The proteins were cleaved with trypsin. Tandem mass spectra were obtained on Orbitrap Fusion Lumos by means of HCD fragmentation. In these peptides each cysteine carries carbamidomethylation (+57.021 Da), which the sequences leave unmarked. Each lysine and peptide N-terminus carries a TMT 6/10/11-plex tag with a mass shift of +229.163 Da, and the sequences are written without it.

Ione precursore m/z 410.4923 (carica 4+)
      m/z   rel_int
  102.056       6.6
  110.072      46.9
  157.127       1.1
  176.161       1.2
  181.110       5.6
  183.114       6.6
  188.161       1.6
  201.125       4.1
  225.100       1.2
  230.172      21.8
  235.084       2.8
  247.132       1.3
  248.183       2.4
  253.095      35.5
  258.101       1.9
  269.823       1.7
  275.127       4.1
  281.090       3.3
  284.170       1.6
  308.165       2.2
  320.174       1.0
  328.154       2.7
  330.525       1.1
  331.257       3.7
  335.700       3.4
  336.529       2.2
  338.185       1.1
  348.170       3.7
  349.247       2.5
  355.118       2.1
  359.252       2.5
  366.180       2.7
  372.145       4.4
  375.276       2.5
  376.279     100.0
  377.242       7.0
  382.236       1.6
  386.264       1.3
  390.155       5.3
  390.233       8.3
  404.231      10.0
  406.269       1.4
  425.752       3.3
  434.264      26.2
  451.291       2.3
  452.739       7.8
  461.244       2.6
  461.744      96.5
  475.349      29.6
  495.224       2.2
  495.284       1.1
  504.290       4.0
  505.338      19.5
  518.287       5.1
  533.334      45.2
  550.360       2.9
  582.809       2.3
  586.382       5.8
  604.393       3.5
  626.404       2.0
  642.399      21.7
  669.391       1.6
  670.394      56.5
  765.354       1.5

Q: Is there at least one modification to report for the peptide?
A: No, none to report.

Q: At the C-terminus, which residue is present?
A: Lysine (K).

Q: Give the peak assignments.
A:
376.279: y1 +K
475.349: y2 +V
604.393: y3 +E
377.242: b1 +F
434.264: b2 +G
533.334: b3 +V
670.394: b4 +H
335.700: b4^2
404.231: b5^2 +H
269.823: b5^3
461.744: b6^2 +D
308.165: b6^3
518.287: b7^2 +L
582.809: b8^2 +E
359.252: y1-17
586.382: y3-18
452.739: b6-18^2
349.247: a1
406.269: a2
505.338: a3
642.399: a4
225.100: int(HD-28)
247.132: int(HH-28)
253.095: int(HD)
275.127: int(HH)
366.180: int(HDL)
390.155: int(HHD)
495.224: int(HDLE)
102.056: imm(E)
110.072: imm(H)
230.172: cleaved tag

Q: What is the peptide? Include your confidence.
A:
* FGVHHDLEVK (almost certain, 99%)

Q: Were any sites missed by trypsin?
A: Missed sites: 0.